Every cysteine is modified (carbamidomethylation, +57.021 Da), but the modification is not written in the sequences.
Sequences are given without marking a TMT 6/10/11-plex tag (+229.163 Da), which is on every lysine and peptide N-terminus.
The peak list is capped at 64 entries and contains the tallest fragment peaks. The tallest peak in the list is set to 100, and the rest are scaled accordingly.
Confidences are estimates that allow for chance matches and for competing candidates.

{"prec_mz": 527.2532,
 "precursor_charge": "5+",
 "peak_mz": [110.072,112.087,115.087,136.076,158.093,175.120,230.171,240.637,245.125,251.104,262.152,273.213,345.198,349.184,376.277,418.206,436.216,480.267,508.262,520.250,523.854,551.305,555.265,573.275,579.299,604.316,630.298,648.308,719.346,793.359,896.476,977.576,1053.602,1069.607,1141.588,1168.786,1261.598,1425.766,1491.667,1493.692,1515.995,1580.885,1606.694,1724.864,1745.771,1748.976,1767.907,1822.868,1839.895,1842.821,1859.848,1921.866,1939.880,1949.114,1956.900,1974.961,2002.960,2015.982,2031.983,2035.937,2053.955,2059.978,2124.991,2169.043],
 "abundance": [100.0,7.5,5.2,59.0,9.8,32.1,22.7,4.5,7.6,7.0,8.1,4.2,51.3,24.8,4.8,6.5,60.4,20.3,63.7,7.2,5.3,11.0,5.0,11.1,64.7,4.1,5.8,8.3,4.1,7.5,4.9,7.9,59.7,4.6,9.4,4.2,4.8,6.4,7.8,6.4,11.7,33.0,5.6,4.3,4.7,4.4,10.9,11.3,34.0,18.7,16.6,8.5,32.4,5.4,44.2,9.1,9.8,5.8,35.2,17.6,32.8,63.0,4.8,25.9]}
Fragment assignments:
y1	175.120
y2	262.152
y3	349.184
y4	436.216
y5	573.275
y6	630.298
y7	793.359
y12	1491.667
y13	1606.694
y15	1859.848
y16	1956.900
y17	2053.955
y18	2124.991
b1	345.198
b2	508.262
b3	579.299
b8	1141.588
b12	1724.864
b13	1839.895
b14	2002.960
b15	2059.978
y1-NH3	158.093
y2-NH3	245.125
y4-H2O	418.206
y5-H2O	555.265
y14-NH3	1745.771
y15-NH3	1842.821
y16-NH3	1939.880
y17-H2O	2035.937
b13-NH3	1822.868
a2	480.267
a3	551.305
a14	1974.961
a15	2031.983
precursor-NH3(5+)	523.854
Imm-H	110.072
Imm-R-NH3	112.087
Imm-Y	136.076
cleaved tag	230.171
Candidate: DYAPPPRDYTYRDYGHSSSR
Confidence in the match: confident
Also possible: n/a
Precursor mass error: -0.3 ppm
Intensity explained: 79%
Backbone bonds with an ion: 15 of 19
Neutral mass: 2631.230 Da
Stretches of unproven order: P6-R7, Y9-R12

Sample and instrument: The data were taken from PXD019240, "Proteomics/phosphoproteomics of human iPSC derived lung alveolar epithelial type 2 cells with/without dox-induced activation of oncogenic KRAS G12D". Origin (species): Homo sapiens. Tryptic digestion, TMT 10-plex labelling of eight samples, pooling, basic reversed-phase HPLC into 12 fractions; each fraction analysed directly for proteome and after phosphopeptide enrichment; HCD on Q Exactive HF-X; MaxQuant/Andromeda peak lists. Protein digestion was performed with trypsin. The instrument used was Q Exactive HF-X. These are deconvoluted peaks, so an ion of higher charge, the precursor included, can appear at its 1+ m/z.